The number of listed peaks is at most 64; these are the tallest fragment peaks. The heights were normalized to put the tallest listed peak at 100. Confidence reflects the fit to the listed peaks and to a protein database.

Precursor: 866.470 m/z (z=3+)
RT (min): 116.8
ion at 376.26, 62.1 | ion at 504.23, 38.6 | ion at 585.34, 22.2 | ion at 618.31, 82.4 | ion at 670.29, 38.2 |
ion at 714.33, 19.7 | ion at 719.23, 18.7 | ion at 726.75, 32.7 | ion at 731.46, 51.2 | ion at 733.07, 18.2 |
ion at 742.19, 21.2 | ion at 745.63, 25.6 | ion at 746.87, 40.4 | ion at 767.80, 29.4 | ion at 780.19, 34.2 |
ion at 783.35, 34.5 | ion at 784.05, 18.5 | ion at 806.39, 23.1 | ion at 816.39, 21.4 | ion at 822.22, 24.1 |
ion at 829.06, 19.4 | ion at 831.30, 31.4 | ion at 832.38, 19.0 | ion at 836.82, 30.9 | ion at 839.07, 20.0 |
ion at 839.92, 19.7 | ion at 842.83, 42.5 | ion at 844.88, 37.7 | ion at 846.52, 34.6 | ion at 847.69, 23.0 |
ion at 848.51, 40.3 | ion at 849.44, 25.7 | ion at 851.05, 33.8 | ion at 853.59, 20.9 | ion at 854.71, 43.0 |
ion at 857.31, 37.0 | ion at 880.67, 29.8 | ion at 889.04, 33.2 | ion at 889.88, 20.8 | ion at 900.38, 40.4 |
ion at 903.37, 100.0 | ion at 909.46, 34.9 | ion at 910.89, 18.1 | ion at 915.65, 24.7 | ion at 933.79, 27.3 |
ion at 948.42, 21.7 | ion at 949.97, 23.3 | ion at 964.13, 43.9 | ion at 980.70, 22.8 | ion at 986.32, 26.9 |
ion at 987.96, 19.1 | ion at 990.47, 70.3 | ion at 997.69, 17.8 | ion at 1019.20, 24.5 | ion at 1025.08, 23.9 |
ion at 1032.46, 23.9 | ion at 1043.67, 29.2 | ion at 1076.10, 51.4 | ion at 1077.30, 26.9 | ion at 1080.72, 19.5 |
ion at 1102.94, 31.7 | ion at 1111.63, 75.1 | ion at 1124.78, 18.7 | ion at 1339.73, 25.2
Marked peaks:
y1: 376.26
y3: 504.23
y4: 618.31
y5: 731.46
y8: 1032.46
b4: 585.34
b7: 903.37
b11: 1339.73
b11^2: 670.29
b12^2: 726.75
b13^2: 783.35
b16^2: 933.79
b17^2: 990.47
b19^2: 1076.10
b20^2: 1111.63
y14-H2O^2: 839.07
Candidates, best first: {"[TMT6plex]-GQVASC[Carbamidomethyl]APPLEILN[Deamidated]GEINGAK[TMT6plex]": "fairly confident"}
Monoisotopic mass: 2596.3936 Da
Share of listed intensity explained: 37%
Bond coverage: 10 of 20
Taxon: Mus musculus
Neutral mass: 2596.388 Da
Residues whose order the peaks leave open: G1-A4, S5-A7, P8-E11, N14-E16

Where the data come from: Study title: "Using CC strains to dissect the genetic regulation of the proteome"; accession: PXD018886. Species: Mus musculus. Sample details: material: liver; strain: Collaborative Cross inbred strains (mixed); mixed: 10 Collaborative Cross mice of both sexes plus pooled reference channel. Peptides were produced with trypsin as the protease. The spectra come from Orbitrap Fusion Lumos, and fragmentation was by CID. MS2 resolution: low (0.5 m/z tolerance).